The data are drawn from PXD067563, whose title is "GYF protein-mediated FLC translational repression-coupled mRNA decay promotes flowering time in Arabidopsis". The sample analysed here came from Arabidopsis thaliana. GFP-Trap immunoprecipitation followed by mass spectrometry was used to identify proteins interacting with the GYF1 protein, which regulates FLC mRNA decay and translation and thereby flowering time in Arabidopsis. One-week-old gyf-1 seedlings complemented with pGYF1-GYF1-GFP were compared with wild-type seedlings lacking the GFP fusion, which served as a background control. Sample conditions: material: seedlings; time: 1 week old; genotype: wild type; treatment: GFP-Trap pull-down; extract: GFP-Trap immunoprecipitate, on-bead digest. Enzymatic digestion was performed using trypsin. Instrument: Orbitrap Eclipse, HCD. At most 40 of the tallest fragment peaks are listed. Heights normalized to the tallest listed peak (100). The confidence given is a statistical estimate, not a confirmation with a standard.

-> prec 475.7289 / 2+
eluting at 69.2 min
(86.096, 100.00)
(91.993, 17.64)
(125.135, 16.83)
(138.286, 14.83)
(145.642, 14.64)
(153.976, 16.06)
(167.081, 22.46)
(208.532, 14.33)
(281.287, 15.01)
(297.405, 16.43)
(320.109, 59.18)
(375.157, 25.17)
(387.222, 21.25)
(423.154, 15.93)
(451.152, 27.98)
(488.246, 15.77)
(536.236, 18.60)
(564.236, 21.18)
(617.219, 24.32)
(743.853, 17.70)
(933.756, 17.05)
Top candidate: MMGMIPSLA
Reliability: 90%
Molecular formula: C40H71N9O11S3; Monoisotopic mass: 949.4435 Da; Error: -0.3 ppm; Cleavages seen: 3 of 8; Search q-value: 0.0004; Observed mass: 949.443 Da
Fragment annotation: 387.222 y4; 320.109 b3 +MMG; 451.152 b4 +M; 564.236 b5 +I; 423.154 a4; 536.236 a5; 86.096 imm. L/I